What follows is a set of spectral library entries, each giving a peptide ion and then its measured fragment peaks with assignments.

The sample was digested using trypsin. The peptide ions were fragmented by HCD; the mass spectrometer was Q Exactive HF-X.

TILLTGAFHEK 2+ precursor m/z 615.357
* 120.083  1000 "imm(F)"
* 773.356  890
* 187.147  768 "a(2)"
* 213.163  752
* 215.142  661 "b(2)"
* 191.120  547
* 185.167  487
* 1019.493  419
* 920.423  377
* 219.116  366
* 387.180  329
* 1010.528  304
* 129.104  303 "y(1)-H2O"
* 147.115  295 "y(1)"
* 312.232  288
* 563.275  279
* 662.345  274
* 789.401  271 "y(7)"
* 393.255  255
* 1015.570  242 "y(9)"
* 246.158  234
* 794.451  227
* 246.185  205
* 328.228  186 "b(3)"
* 205.067  168
* 902.487  168 "y(8)"
* 326.175  163
* 130.088  139 "y(1)-NH3"
* 608.350  137
* 243.136  133
* 207.116  131
* 688.349  130 "y(6)"
* 175.121  103
* 547.251  102
* 219.151  99
* 189.090  98
* 201.126  96
* 460.713  96
* 411.267  95
* 357.254  91
* 217.085  90
* 136.078  90
* 731.378  88
* 199.183  85
* 242.153  84
* 573.370  83
* 988.534  83
* 770.385  82
* 413.224  79 "y(3)"
* 421.252  77
* 707.421  76
* 101.072  76
* 417.170  76
* 197.131  73 "b(2)-H2O"
* 1117.566  71
* 1082.564  69
* 445.283  69
* 1081.566  69
* 528.202  68
* 439.261  68
* 318.098  66
* 124.041  65
* 227.178  63
* 361.215  63
* 159.094  62
* 436.881  60
* 260.200  60
* 306.150  58
* 923.495  56
* 308.164  55
* 247.147  53
* 188.040  53
* 235.112  53
* 772.386  53
* 183.116  52
* 844.462  51
* 676.296  51
* 110.073  51 "imm(H)"
* 169.136  49
* 1030.530  48
* 496.763  47
* 102.057  47 "imm(E)"
* 173.131  47
* 331.238  45
* 869.464  45
* 143.120  45
* 288.208  44
* 159.078  44
* 258.148  43 "y(2)-H2O"
* 987.555  43
* 225.128  42
* 343.205  41 "int(LTGA)"
* 200.142  40
* 437.214  40
* 476.241  40
* 560.287  40 "y(4)"
* 349.154  39
* 873.407  38
* 288.136  38
* 228.137  37
P(correct): 99%

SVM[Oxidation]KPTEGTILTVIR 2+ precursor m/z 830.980
* 1199.714  1000 "y(11)"
* 309.185  874
* 798.979  478 "precursor-CH4SO(2+)"
* 276.141  410
* 129.104  274
* 334.147  210 "b(3)"
* 120.083  181
* 212.142  175
* 664.409  173 "y(12)(2+)"
* 737.930  152 "y(13)(2+)"
* 872.566  106 "y(8)"
* 357.256  94
* 300.940  90
* 147.115  86
* 398.246  84 "b(4)-CH4SO"
* 187.110  83 "b(2)"
* 705.931  79 "y(13)-CH4SO(2+)"
* 1014.516  71
* 1102.657  68 "y(10)"
* 962.534  66
* 821.421  64
* 1327.807  63 "y(12)"
* 821.965  62 "precursor-H2O(2+)"
* 443.230  61
* 1013.512  60
* 178.056  58
* 159.115  57 "a(2)"
* 175.122  52 "y(1)"
* 538.308  52
* 814.441  50
* 462.245  49 "b(4)"
* 215.142  47
* 275.110  47
* 600.362  46 "y(11)(2+)"
* 133.298  45
* 440.156  44
* 813.543  42
* 136.077  41
* 1075.604  41
* 425.220  39
* 604.339  37
* 488.326  37 "y(4)"
* 806.439  36
* 748.364  36
* 228.137  35
* 120.050  35
* 1328.835  34
* 799.973  33
* 787.452  32 "y(14)(2+)"
* 1001.616  31 "y(9)"
* 1351.730  31
* 277.089  31
* 184.111  30
* 187.147  30
* 587.193  29
* 417.674  28
* 1531.739  28
* 1115.566  28
* 1253.586  28
* 630.344  28
* 299.176  27
* 130.089  27
* 685.363  27
* 377.151  26
* 294.186  26
* 581.335  26
* 244.170  26
* 248.165  25
* 1366.693  25
* 789.403  25 "b(7)"
* 185.167  24
* 1012.529  24
* 1182.700  23 "y(11)-NH3"
* 528.320  23
* 822.454  23 "precursor-NH3(2+)"
* 578.326  23
* 1216.628  23
* 490.294  22
* 101.072  22
* 270.149  22 "b(3)-CH4SO"
* 457.293  22
* 217.272  22
* 862.455  21
* 527.287  21
* 495.303  21 "b(5)-CH4SO"
* 331.168  20
* 213.164  20
* 1155.621  20 "b(11)-H2O"
* 417.745  20
* 389.246  19
* 1015.533  19
* 523.194  19
* 511.328  19
* 614.323  19
* 375.229  19
* 638.379  18
* 210.028  18
* 133.410  18
* 408.274  18 "y(7)(2+)"
* 1045.539  17
P(correct): 99%

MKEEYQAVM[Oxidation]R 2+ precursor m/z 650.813
* 129.104  1000
* 632.324  444
* 1041.478  410 "y(8)"
* 977.484  374 "y(8)-CH4SO"
* 592.838  296
* 641.832  284
* 618.814  245 "precursor-CH4SO(2+)"
* 110.073  199
* 260.145  196 "b(2)"
* 301.134  195
* 912.438  186 "y(7)"
* 175.120  169 "y(1)"
* 783.393  159 "y(6)"
* 389.190  157 "b(3)"
* 848.436  139 "y(7)-CH4SO"
* 513.752  136
* 147.114  132
* 633.315  116
* 620.328  115 "y(5)"
* 593.734  114
* 719.393  114 "y(6)-CH4SO"
* 248.163  109
* 300.956  104
* 392.246  102
* 104.055  100 "imm(M)"
* 929.451  99
* 391.242  98
* 553.298  85
* 273.137  80
* 217.994  80
* 585.299  79 "y(9)(2+)"
* 518.237  79 "b(4)"
* 127.088  79
* 492.266  78 "y(4)"
* 550.815  77
* 300.916  75
* 622.303  73
* 321.210  73
* 487.236  72
* 403.179  71
* 486.216  70
* 504.228  65
* 417.091  64
* 120.083  64
* 585.789  62
* 946.439  62
* 417.149  62
* 421.230  61 "y(3)"
* 390.241  60
* 286.142  60
* 320.203  58
* 1169.593  56 "y(9)"
* 556.329  56 "y(5)-CH4SO"
* 469.228  55
* 102.056  55 "imm(E)"
* 576.799  52
* 614.303  51
* 155.083  50
* 485.219  49
* 156.078  49
* 259.096  48
* 402.172  48
* 159.079  48
* 1024.484  47
* 136.078  45 "imm(Y)"
* 314.129  45
* 319.201  45
* 388.168  44
* 130.088  44
* 330.134  43
* 790.408  43
* 758.381  43
* 313.126  42
* 302.132  41
* 312.124  40
* 384.168  40
* 923.436  39
* 419.093  38
* 544.286  37
* 262.153  37
* 300.122  36
* 383.202  36
* 362.215  35
* 350.798  33
P(correct): 99%

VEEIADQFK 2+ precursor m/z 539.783
* 201.126  1000 "a(2)"
* 229.121  768 "b(2)"
* 850.441  635 "y(7)"
* 608.312  554 "y(5)"
* 721.397  320 "y(6)"
* 159.094  316
* 358.165  253 "b(3)"
* 979.485  231 "y(8)"
* 537.274  214 "y(4)"
* 832.431  170 "y(7)-H2O"
* 294.185  157 "y(2)"
* 157.136  151 "int(IA-CO)"
* 102.057  142 "imm(E)"
* 187.089  135
* 422.246  129 "y(3)"
* 215.142  119 "int(EI-CO)"
* 129.104  117 "y(1)-H2O"
* 147.115  117 "y(1)"
* 405.219  102 "y(3)-NH3"
* 197.131  99
* 291.138  94
* 259.095  93 "int(EE)"
* 315.133  90 "int(ADQ)"
* 760.407  82
* 110.073  76
* 961.473  73 "y(8)-H2O"
* 185.131  70 "int(IA)"
* 183.115  70
* 404.233  67 "y(3)-H2O"
* 130.088  64 "y(1)-NH3"
* 175.093  63
* 120.082  61 "imm(F)"
* 875.481  59
* 244.095  59 "int(DQ)"
* 136.078  58
* 354.173  54
* 802.463  54
* 104.055  52
* 874.490  52
* 101.073  50 "imm(Q)"
* 686.320  49
* 203.088  48
* 173.094  46
* 946.524  44
* 399.120  44
* 873.492  43
* 175.122  43
* 258.127  43
* 241.084  43 "int(EE-H2O)"
* 677.317  41
* 426.219  41
* 243.136  39 "int(EI)"
* 689.369  38
* 428.218  38 "int(IADQ)"
* 130.069  35
* 718.319  35
* 258.159  34
* 319.119  33
* 300.926  33
* 145.099  31
* 549.318  31
* 574.339  31
* 361.201  31 "y(6)(2+)"
* 557.263  30
* 326.176  30
* 709.319  29
* 364.238  29
* 322.158  28
* 411.193  28
* 812.364  28
* 155.083  28
* 719.431  28
* 177.088  27
* 674.396  27
* 187.146  27
* 296.165  26
* 462.202  26 "int(ADQF)"
* 891.508  25
* 276.174  25 "y(2)-H2O"
* 429.206  25 "int(EIAD)"
* 201.091  25
* 511.377  24
* 648.390  24
* 132.083  24
* 434.207  23
* 106.050  23
* 653.793  23
* 520.249  23 "y(4)-NH3"
* 129.068  23
* 724.416  22
* 852.435  22
* 390.214  21
* 372.229  21
* 818.380  21
* 173.130  21
* 820.484  21
* 225.126  21 "int(EI-H2O)"
* 199.074  20
* 213.090  20
* 373.187  20
P(correct): 99%

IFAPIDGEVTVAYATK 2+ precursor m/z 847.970
* 261.163  1000 "b(2)"
* 682.367  795 "y(13)(2+)"
* 233.168  669 "a(2)"
* 183.152  630 "int(PI-CO)"
* 1153.588  523 "y(11)"
* 1363.728  365 "y(13)"
* 326.175  327 "int(PID)"
* 120.082  315 "imm(F)"
* 718.388  279 "y(14)(2+) isotope"
* 211.147  265 "int(PI)"
* 1038.558  260 "y(10)"
* 332.201  245 "b(3)"
* 717.887  235 "y(14)(2+)"
* 753.422  229 "y(7)"
* 852.500  220 "y(8)"
* 553.306  192 "y(5)"
* 1226.677  157
* 169.099  156 "int(AP)"
* 319.203  145 "y(3)"
* 1266.671  140 "y(12)"
* 147.115  130 "y(1)"
* 1097.635  129
* 512.241  127 "int(PIDGE)"
* 482.268  122 "y(4)"
* 248.164  120 "y(2)"
* 129.104  117 "y(1)-H2O"
* 1325.746  117
* 136.077  112 "imm(Y)"
* 909.556  110
* 355.202  109
* 1434.762  108 "y(14)"
* 996.589  104
* 242.117  102
* 611.312  100 "int(PIDGEV)"
* 397.214  94 "int(APID)"
* 783.417  91
* 141.104  85 "int(AP-CO)"
* 414.277  84
* 260.128  82
* 782.397  82
* 713.361  81
* 781.392  80
* 523.249  79
* 895.480  75
* 527.362  75
* 959.544  73
* 652.380  72 "y(6)"
* 694.352  70
* 673.362  69 "y(13)-H2O(2+)"
* 185.131  68
* 226.085  66
* 173.095  65 "int(AT)"
* 282.185  65 "int(API)"
* 918.455  63
* 351.206  63
* 854.455  63
* 583.279  62
* 981.541  62 "y(9)"
* 913.441  61
* 712.859  60
* 820.411  60
* 1034.487  59
* 175.121  57
* 201.125  57 "int(VT)"
* 894.476  56
* 790.398  55
* 651.323  54
* 819.907  53
* 300.159  52
* 882.468  51
* 1069.542  51
* 110.073  50
* 130.088  48 "y(1)-NH3"
* 922.476  46
* 102.056  45 "imm(E)"
* 169.135  45
* 1008.570  44
* 606.310  44
* 594.272  43
* 302.101  43 "int(DGE)"
* 432.260  42
* 726.387  42
* 709.374  42 "y(14)-NH3(2+)"
* 645.384  41
* 691.401  41
* 758.463  40
* 1271.702  40
* 229.120  40 "int(ID)"
* 314.173  40
* 344.164  40
* 429.255  39 "b(4)"
* 157.136  39
* 173.130  39 "int(VT-CO)"
* 373.215  39
* 327.170  39
* 712.356  38
* 914.579  38
* 603.804  37
* 244.096  37
* 816.406  36
P(correct): 90%